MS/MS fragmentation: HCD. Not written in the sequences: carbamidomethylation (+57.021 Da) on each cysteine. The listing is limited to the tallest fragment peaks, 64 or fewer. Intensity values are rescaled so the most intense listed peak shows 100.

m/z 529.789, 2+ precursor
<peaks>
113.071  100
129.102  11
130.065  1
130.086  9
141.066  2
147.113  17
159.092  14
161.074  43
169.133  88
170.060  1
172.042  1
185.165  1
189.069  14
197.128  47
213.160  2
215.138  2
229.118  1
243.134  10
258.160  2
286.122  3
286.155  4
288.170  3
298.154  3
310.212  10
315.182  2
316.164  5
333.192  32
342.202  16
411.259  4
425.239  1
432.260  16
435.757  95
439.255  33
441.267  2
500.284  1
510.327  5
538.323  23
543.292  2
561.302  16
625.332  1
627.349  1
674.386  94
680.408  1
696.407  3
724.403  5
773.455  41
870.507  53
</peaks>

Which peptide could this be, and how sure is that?
GMPVLEVWK - very high

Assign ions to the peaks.
435.757 → y7^2
674.386 → y5
169.133 → PV-CO internal
870.507 → y7
197.128 → PV internal
161.074 → a2
773.455 → y6
439.255 → PVLE internal
333.192 → y2
538.323 → PVLEV internal
147.113 → y1
342.202 → VLE internal
432.260 → y3
561.302 → y4
159.092 → Imm-W
189.069 → b2
129.102 → y1-H2O
310.212 → PVL internal
243.134 → LE internal
130.086 → y1-NH3
724.403 → PVLEVW internal
316.164 → y2-NH3
286.155 → VW internal
286.122 → b3
215.138 → LE-CO internal
315.182 → y2-H2O
258.160 → VW-CO internal
543.292 → y4-H2O
213.160 → VL internal
441.267 → VLEV internal
229.118 → EV internal
185.165 → VL-CO internal